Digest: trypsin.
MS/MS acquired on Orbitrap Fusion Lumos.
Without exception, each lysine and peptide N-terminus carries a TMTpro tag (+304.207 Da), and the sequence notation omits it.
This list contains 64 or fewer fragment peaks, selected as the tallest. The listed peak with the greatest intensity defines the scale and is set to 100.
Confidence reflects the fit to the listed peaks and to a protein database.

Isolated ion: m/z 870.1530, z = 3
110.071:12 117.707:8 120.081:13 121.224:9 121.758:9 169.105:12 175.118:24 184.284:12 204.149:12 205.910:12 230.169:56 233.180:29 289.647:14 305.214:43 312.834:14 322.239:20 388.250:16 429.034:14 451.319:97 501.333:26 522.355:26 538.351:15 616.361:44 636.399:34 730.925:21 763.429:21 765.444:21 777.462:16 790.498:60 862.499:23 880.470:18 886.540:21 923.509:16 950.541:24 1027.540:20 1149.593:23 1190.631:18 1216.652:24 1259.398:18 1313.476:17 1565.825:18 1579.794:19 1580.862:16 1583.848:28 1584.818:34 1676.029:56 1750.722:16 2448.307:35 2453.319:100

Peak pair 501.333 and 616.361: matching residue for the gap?
The peaks are 115.028 apart, matching aspartate (D) with residue mass 115.027.

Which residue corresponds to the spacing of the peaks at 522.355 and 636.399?
Difference 114.044, in line with asparagine (N) (residue mass 114.043).

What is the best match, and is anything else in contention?
#1 PVDFVTADKFDENAK (99%)

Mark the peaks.
451.319: y1
522.355: y2
636.399: y3
765.444: y4
880.470: y5
1027.540: y6
923.509: y11^2+
501.333: b2
616.361: b3
763.429: b4
862.499: b5
120.081: imm F
305.214: intact tag

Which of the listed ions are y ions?
y1, y2, y3, y4, y5, y6 and y11.

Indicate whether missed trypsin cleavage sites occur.
Yes: after K9 (1 in all).

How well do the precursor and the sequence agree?
m/z (calc) = 870.1528; error = +0.2 ppm.